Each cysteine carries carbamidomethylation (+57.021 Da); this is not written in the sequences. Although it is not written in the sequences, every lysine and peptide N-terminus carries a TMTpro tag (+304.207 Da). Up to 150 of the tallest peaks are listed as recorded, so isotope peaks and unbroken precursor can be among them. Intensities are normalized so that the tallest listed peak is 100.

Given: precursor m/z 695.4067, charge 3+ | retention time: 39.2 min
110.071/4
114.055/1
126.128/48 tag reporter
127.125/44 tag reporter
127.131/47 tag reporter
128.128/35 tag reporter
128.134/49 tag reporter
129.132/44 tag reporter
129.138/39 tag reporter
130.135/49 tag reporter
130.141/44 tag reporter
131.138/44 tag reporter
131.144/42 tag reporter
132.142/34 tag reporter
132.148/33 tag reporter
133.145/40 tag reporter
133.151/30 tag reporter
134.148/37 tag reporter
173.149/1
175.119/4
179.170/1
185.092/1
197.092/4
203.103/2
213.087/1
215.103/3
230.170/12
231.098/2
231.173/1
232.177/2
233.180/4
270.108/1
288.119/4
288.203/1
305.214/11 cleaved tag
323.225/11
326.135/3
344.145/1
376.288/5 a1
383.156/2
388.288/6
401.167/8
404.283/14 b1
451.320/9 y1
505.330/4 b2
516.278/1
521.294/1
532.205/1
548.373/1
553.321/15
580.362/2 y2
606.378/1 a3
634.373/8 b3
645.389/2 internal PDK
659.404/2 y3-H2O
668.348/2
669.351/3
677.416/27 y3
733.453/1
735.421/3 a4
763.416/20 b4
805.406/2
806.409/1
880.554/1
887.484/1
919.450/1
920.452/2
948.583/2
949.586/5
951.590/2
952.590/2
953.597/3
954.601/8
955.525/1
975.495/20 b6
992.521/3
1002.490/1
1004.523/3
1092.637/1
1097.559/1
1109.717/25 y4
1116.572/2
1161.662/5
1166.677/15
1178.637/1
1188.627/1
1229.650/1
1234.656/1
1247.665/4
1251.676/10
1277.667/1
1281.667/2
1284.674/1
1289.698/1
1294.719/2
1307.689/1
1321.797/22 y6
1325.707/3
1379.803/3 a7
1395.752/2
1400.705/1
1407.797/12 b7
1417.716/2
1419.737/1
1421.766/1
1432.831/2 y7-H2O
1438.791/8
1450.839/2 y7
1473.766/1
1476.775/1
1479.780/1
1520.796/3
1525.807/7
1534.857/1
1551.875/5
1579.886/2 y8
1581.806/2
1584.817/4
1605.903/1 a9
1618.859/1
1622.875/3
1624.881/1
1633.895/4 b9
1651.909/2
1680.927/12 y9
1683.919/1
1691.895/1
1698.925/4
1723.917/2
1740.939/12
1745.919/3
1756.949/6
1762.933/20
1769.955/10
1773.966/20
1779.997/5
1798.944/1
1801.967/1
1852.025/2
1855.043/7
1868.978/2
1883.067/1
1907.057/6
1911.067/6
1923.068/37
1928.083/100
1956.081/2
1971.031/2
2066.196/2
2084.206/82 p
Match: VTEEPDKPEK (99%)
Mods: only the fixed ones | Molecular formula: C74[13C]21H157N15[15N]6O29 | Theoretical neutral mass: 2083.1983 Da | Share of listed intensity explained: 66% | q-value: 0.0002 | Source protein: Human immunodeficiency virus type I enhancer-binding protein 2 homolog (Hivep2, Q00900) | Position in protein: 890-899 | Neutral mass: 2083.198 Da | Order not shown by the fragments: P5-D6

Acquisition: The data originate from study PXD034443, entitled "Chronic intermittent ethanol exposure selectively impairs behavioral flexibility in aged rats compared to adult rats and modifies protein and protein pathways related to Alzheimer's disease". The sample is from Rattus norvegicus. Sample details: material: hippocampus; time: young adult (8 weeks old at start); tmt mix: ethanol gavage and water gavage rats; fraction: 21. Enzyme used for proteolysis: trypsin. Recorded on Q Exactive HF.